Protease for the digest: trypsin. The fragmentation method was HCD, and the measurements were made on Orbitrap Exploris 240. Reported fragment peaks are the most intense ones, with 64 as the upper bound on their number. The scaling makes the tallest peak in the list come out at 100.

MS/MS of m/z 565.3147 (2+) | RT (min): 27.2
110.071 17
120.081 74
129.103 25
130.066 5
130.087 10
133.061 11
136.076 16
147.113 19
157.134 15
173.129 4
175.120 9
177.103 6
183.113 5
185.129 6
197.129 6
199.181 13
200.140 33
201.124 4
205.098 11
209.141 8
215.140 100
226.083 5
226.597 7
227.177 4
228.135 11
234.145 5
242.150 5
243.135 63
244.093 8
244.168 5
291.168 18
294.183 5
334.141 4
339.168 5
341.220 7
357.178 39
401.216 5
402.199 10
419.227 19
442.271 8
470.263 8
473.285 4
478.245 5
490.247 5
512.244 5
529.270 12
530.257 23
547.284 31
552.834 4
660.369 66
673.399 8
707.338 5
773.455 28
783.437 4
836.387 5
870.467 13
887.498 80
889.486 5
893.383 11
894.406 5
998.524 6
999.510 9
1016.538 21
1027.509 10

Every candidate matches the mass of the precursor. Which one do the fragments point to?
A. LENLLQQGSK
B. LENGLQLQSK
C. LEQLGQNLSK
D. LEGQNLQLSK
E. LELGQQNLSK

Pick A, LENLLQQGSK. Count the b and y ions that match: 12 for A, 7 for B, 5 for C, 5 for D and 5 for E.

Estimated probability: 0.99
Matched peaks: 147.113: y1 | 234.145: y2 | 291.168: y3 | 419.227: y4 | 547.284: y5 | 660.369: y6 | 773.455: y7 | 887.498: y8 | 1016.538: y9 | 243.135: b2 | 357.178: b3 | 470.263: b4 | 129.103: y1-H2O | 130.087: y1-NH3 | 401.216: y4-H2O | 402.199: y4-NH3 | 529.270: y5-H2O | 530.257: y5-NH3 | 870.467: y8-NH3 | 998.524: y9-H2O | 999.510: y9-NH3 | 339.168: b3-H2O | 215.140: a2 | 199.181: internal LL-CO | 200.140: internal NL-CO | 226.083: internal EN-H2O | 227.177: internal LL | 228.135: internal NL | 242.150: internal LQ | 244.093: internal EN | 341.220: internal NLL